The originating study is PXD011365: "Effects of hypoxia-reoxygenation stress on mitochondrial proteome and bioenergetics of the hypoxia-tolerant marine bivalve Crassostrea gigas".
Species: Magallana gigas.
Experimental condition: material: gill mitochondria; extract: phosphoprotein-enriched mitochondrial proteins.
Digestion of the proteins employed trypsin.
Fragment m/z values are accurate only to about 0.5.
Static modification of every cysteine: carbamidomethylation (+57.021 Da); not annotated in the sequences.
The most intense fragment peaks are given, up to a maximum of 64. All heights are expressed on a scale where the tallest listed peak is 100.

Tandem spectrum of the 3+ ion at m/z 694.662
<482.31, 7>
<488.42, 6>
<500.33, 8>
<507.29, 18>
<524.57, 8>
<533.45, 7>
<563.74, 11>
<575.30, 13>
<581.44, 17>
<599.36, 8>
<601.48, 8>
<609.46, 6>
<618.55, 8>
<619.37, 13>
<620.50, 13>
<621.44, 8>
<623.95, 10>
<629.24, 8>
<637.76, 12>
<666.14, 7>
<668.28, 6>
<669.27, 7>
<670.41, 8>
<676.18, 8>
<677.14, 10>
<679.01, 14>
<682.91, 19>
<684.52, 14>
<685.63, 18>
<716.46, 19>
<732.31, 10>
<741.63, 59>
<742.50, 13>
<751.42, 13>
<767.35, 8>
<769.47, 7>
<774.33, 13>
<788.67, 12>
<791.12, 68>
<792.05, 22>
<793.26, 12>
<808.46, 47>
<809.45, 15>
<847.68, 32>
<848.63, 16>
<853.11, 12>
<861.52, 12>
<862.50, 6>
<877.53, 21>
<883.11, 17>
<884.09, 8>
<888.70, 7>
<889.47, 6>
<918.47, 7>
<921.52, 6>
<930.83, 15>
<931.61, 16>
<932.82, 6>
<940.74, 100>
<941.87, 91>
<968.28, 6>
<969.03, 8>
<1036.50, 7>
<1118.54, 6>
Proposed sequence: SGKPGCFIAGADIGMLEACK
Match confidence: confident
Formula: C88H144N24O28S3
Intensity explained: 21%
Bond coverage: 11 of 19
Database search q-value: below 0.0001
Stretches of unproven order: S1-I8, C19-K20
Fragment matches: 507.29: y4, 620.50: y5, 751.42: y6, 808.46: y7, 921.52: y8, 1036.50: y9, 618.55: y12++, 918.47: b9, 488.42: b10++, 581.44: b12++, 637.76: b13++, 788.67: b16++, 853.11: b17++, 888.70: b18++, 716.46: b7-H2O, 809.45: y7 M+1